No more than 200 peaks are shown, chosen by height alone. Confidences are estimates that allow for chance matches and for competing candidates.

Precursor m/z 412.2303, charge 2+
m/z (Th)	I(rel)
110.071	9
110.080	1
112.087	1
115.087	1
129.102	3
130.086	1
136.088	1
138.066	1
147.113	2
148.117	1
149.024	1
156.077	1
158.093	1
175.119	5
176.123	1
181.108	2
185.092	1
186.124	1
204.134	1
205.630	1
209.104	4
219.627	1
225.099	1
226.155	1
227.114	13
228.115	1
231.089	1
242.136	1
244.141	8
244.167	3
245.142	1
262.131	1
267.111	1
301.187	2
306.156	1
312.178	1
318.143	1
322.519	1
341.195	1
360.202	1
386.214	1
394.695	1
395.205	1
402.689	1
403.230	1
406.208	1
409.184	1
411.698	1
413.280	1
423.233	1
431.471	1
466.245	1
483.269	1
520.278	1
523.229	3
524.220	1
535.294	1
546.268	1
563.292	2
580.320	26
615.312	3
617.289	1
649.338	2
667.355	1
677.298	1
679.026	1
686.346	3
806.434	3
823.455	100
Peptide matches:
  SRPPPNR (0.95)
Modifications: none
Chemical formula: C34H58N14O10
Backbone bonds with an ion: 5 of 6
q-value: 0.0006
Protein: Fragile X messenger ribonucleoprotein 1 (FMR1, Q06787)
Protein's organism: Homo sapiens
Order not fixed by the main ion series: S1-R2
Peaks accounted for: y1 175.119 | y3 386.214 | y4 483.269 | y4++ 242.136 | y5 580.320 | b2 244.141 | b3 341.195 | b4++ 219.627 | b5 535.294 | b6 649.338 | y1-NH3 158.093 | y4-NH3 466.245 | y5-NH3 563.292 | y6-NH3++ 360.202 | b2-NH3 227.114 | precursor 823.455 | int PPPN 406.208 | imm. R-NH3 112.087 | y1 iso1 176.123 | b2-NH3 iso1 228.115 | b2 iso1 245.142

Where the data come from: Sample species: Homo sapiens. Sample conditions: strain: HEK293T; material: cell lysate immunoprecipitate; genotype: overexpression of tagged ZMYND8, ubiquitin and SPOP. The peptides result from digestion with trypsin. The mass spectrometer was LTQ Orbitrap Elite. These are deconvoluted peaks, so an ion of higher charge, the precursor included, can appear at its 1+ m/z.